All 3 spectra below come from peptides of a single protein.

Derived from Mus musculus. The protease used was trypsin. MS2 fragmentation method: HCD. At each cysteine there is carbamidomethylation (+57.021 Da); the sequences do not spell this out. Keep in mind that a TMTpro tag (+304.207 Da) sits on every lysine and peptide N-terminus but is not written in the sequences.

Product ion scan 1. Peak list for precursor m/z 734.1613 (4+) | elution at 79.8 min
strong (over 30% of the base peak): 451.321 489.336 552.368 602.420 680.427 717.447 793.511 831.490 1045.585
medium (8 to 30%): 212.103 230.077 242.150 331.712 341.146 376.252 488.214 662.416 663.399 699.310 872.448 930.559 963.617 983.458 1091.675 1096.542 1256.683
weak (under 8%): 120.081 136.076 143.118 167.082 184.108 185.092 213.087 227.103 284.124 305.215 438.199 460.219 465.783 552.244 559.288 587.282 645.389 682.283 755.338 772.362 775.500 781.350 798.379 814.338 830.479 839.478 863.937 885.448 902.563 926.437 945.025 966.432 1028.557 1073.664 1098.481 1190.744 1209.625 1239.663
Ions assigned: imm(F) = 120.081, int. PN-CO = 184.108, int. DP-CO = 185.092, int. PN = 212.103, int. DP = 213.087, int. PE = 227.103, int. DN = 230.077, int. IQ = 242.150, tag ion = 305.215, y3-H2O 2+ = 331.712, int. NPE = 341.146, b1 = 376.252, int. PNPE = 438.199, y1 = 451.321, int. PENF = 488.214, b2 = 489.336, int. PNPEN = 552.244, y2 = 552.368, int. PENFV = 587.282, b3 = 602.420, y3-H2O = 662.416, y3-NH3 = 663.399, y3 = 680.427, int. PNPENF = 699.310, b4 = 717.447, y4-H2O = 775.500, y4 = 793.511, y13-H2O 2+ = 830.479, b5 = 831.490, y13 2+ = 839.478, a6 = 902.563, b6 = 930.559, y15 2+ = 945.025, y6 = 963.617, b7-NH3 = 1028.557, b7 = 1045.585, y8-H2O = 1073.664, y8 = 1091.675, y9 = 1190.744, b9-NH3 = 1239.663, b9 = 1256.683
Likeliest peptide: ALLDNVDPNPENFVGAGIIQTK, high

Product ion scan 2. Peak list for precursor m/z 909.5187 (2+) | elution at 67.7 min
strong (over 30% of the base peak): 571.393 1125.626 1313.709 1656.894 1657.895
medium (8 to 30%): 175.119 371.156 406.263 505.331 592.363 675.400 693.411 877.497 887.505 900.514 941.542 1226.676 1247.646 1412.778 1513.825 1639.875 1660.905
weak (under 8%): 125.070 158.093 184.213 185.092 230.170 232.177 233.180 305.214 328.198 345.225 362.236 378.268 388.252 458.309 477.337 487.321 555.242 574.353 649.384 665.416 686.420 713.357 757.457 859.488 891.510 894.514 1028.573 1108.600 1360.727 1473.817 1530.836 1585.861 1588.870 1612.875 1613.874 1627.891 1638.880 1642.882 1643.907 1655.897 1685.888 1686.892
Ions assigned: y1-NH3 = 158.093, y1 = 175.119, int. PS = 185.092, tag ion = 305.214, y3-NH3 = 328.198, y3 = 345.225, int. PSAD = 371.156, a1 = 378.268, b1 = 406.263, y4 = 458.309, a2 = 477.337, b2-H2O = 487.321, b2 = 505.331, int. PSPSAD = 555.242, y5 = 571.393, b3-H2O = 574.353, b3 = 592.363, a4 = 665.416, b4-H2O = 675.400, y6 = 686.420, b4 = 693.411, y7 = 757.457, b6-H2O = 859.488, b6 = 877.497, precursor-H2O 2+ = 900.514, y9 = 941.542, y10 = 1028.573, y11-NH3 = 1108.600, y11 = 1125.626, y12 = 1226.676, b10 = 1247.646, y13 = 1313.709, b11 = 1360.727, y14 = 1412.778, b12 = 1473.817, b13 = 1530.836, b14 = 1643.907
Likeliest peptide: TVSTPSPSADLLGLR, high

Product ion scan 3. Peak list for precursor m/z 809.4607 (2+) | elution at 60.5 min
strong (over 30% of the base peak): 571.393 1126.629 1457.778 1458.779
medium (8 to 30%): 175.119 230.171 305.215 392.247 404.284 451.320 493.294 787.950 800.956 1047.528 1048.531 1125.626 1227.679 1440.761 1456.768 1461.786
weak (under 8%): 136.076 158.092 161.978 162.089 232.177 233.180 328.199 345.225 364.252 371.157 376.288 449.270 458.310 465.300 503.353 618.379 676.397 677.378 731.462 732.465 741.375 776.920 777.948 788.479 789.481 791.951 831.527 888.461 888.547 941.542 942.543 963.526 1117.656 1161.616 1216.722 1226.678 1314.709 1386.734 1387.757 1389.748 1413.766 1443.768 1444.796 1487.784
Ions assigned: y1-NH3 = 158.092, y1 = 175.119, tag ion = 305.215, y3-NH3 = 328.199, y3 = 345.225, a1 = 364.252, int. PSAD = 371.157, b1 = 392.247, y4 = 458.310, a2 = 465.300, b2 = 493.294, y5 = 571.393, b4 = 677.378, y9 = 941.542, y9 13C = 942.543, b8 = 1047.528, y11 = 1125.626, y12 = 1226.678
Likeliest peptide: STPSPSADLLGLR, high

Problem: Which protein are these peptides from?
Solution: AP-2 complex subunit alpha-1 (Ap2a1, P17426).

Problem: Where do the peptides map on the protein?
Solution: TVSTPSPSADLLGLR (650-664), STPSPSADLLGLR (652-664), ALLDNVDPNPENFVGAGIIQTK (914-935).

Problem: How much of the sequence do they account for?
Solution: The coverage comes to 37 of 977 residues, or 4%.